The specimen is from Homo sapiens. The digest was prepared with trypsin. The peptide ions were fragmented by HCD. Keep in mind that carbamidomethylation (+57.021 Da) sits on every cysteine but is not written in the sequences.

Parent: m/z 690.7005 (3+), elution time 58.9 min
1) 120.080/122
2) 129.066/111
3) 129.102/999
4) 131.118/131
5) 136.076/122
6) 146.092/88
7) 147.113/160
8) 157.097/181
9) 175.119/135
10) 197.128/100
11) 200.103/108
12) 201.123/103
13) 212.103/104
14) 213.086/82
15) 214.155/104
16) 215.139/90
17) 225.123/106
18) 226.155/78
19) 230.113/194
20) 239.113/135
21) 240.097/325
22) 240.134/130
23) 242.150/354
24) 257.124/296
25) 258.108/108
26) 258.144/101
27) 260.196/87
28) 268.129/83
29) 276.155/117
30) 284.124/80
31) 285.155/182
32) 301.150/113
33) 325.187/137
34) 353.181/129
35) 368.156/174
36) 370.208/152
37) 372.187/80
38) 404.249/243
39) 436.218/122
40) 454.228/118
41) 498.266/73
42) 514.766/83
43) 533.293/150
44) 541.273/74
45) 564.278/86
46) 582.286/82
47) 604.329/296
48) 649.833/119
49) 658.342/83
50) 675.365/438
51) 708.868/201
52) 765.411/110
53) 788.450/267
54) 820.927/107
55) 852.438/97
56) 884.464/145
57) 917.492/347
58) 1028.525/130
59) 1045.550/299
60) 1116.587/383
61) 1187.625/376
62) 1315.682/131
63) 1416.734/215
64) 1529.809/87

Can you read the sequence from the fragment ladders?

The precursor at m/z 690.7005 with charge 3+ has a neutral mass of 2069.080 Da.

y ions in order from the C-terminus, measured from water plus a proton (19.018):
y1 147.113: +128.095 = K
y2 276.155: +129.042 = E
y3 404.249: +128.094 = K
y4 533.293: +129.044 = E
y5 604.329: +71.036 = A
y6 675.365: +71.036 = A
y7 788.450: +113.085 = L/I
y8 917.492: +129.042 = E
y9 1045.550: +128.058 = Q
y10 1116.587: +71.037 = A
y11 1187.625: +71.038 = A
y12 1315.682: +128.057 = Q
y13 1416.734: +101.052 = T
y14 1529.809: +113.075 = L/I
From the final y ion to the whole peptide (MH+): 540.28 = a gap, left open

Take a proton (1.007) as the start and read the b series from the N-terminus:
b 157.097: +156.090 = perhaps R, or G + V (order unknown)
b 285.155: +128.058 = Q
b 541.273: +256.118 = perhaps Q + Q

So far the sequence reads [156.090 Da]Q[256.118 Da]LTQAAQELAAEKEK, with masses in place of the unread parts. L = Leu or Ile.

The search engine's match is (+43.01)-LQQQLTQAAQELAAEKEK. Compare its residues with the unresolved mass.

- (+43.01)-L: calculated 156.090, observed 156.090
- QQ: calculated 256.117, observed 256.118
Its calculated mass is 2069.075 Da, and the precursor gives 2069.080.

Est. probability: 99%
Identified fragments: 129.102 = a1 | 147.113 = y1 | 157.097 = b1 | 197.128 = LT-H2O internal | 200.103 = QA internal | 212.103 = TQ-H2O internal | 214.155 = QL-CO internal | 215.139 = LT internal | 230.113 = TQ internal | 240.097 = QE-H2O internal | 242.150 = QL internal | 257.124 = QQ internal | 258.108 = QE internal | 258.144 = y2-H2O | 268.129 = b2-NH3 | 276.155 = y2 | 285.155 = b2 | 301.150 = TQA internal | 370.208 = QQL internal | 372.187 = TQAA internal | 404.249 = y3 | 498.266 = QQQL internal | 514.766 = y9-NH3(2+) | 533.293 = y4 | 541.273 = b4 | 604.329 = y5 | 649.833 = y12-NH3(2+) | 658.342 = y12(2+) | 675.365 = y6 | 708.868 = y13(2+) | 765.411 = y14(2+) | 788.450 = y7 | 820.927 = y15-NH3(2+) | 884.464 = y16-H2O(2+) | 917.492 = y8 | 1028.525 = y9-NH3 | 1045.550 = y9 | 1116.587 = y10 | 1187.625 = y11 | 1315.682 = y12 | 1416.734 = y13 | 1529.809 = y14